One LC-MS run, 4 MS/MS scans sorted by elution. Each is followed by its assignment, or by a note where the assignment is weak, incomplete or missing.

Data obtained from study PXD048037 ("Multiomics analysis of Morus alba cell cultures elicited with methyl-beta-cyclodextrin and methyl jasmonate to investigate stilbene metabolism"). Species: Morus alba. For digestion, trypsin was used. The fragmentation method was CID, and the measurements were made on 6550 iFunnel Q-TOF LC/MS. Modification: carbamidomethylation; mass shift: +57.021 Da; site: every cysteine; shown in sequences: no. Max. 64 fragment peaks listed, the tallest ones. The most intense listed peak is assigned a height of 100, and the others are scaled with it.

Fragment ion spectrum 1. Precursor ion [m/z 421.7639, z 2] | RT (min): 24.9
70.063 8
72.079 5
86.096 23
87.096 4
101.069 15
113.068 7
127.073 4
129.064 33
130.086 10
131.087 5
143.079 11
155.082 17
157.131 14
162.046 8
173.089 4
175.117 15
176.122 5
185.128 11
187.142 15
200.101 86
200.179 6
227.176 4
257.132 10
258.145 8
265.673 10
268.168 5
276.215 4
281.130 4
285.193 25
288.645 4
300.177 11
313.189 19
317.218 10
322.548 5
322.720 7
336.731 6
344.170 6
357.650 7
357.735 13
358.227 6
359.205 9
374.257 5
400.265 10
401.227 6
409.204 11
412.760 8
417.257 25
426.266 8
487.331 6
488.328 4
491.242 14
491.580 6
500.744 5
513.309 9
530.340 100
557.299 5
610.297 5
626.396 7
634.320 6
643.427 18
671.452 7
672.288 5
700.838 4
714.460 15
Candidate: GAAIIK(+43.01)AR
Estimated probability: 0.85
Alternatives: none
Mods: carbamylation on K6
Monoisotopic mass: 841.5134 Da
Error: -0.2 ppm
Peaks accounted for: 175.117 [y1], 417.257 [y3], 530.340 [y4], 265.673 [y4^2+], 643.427 [y5], 714.460 [y6], 357.735 [y6^2+], 129.064 [b2], 200.101 [b3], 313.189 [b4], 426.266 [b5], 513.309 [y4-NH3], 626.396 [y5-NH3], 285.193 [a4], 412.760 [parent-H2O^2+], 143.079 [internal AA], 185.128 [internal AI], 227.176 [internal II], 86.096 [imm. L/I], 176.122 [y1 M+1]

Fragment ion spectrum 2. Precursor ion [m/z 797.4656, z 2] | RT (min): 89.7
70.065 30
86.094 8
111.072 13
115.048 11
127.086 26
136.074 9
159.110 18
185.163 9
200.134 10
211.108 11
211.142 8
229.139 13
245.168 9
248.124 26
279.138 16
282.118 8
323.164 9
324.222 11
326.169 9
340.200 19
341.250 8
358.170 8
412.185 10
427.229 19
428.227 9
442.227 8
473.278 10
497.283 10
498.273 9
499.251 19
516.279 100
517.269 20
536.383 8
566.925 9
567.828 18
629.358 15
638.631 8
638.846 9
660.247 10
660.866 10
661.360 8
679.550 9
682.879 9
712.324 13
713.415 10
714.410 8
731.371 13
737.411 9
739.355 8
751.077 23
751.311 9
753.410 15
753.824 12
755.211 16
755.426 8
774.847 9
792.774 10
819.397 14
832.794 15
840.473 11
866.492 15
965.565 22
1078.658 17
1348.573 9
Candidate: LVPLLTEAGALPK(+43.01)ASA
Estimated probability: 0.40
Alternatives: none
Peaks accounted for: 248.124 [y3], 516.279 [y5], 629.358 [y6], 536.383 [b5], 965.565 [b10], 1078.658 [b11], 498.273 [y5-H2O], 499.251 [y5-NH3], 682.879 [y14-NH3^2+], 185.163 [a2], 340.200 [internal PK(+43.01)A], 427.229 [internal PK(+43.01)AS], 70.065 [imm. P], 86.094 [imm. L/I]

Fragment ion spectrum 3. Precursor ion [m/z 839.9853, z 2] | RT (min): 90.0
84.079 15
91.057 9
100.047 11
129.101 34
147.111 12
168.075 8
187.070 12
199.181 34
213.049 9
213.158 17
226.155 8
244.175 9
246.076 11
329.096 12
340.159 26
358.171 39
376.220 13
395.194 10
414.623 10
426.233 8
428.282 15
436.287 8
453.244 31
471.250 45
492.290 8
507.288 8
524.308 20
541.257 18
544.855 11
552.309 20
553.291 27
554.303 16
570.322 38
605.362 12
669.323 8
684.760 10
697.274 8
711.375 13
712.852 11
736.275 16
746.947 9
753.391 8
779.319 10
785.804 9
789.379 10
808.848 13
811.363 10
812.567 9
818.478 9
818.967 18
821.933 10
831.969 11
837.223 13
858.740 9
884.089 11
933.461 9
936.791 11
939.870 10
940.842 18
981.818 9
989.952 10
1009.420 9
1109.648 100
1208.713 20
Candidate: EGK(+43.01)LVPLLTEAGALPK
Estimated probability: 0.30
Alternatives: (+43.01)-EGKLVPLLTEAGALPK, 0.10
Peaks accounted for for the first candidate: 147.111 [y1], 428.282 [y4], 1109.648 [y11], 1208.713 [y12], 746.947 [y14^2+], 187.070 [b2], 358.171 [b3], 471.250 [b4], 570.322 [b5], 129.101 [y1-H2O], 226.155 [y2-H2O], 340.159 [b3-H2O], 453.244 [b4-H2O], 552.309 [b5-H2O], 553.291 [b5-NH3], 84.079 [imm. K-NH3]

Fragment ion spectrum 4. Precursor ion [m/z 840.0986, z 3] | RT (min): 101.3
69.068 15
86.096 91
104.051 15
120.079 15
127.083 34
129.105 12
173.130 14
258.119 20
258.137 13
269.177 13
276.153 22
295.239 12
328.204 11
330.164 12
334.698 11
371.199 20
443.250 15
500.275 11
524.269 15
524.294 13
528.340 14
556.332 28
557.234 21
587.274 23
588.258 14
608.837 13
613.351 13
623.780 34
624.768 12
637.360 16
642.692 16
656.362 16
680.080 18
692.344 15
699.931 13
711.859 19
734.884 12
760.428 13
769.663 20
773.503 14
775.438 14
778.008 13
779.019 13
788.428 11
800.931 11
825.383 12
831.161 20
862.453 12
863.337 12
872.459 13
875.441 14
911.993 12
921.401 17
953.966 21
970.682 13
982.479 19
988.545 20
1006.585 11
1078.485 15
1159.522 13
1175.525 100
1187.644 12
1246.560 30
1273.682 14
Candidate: no peptide assigned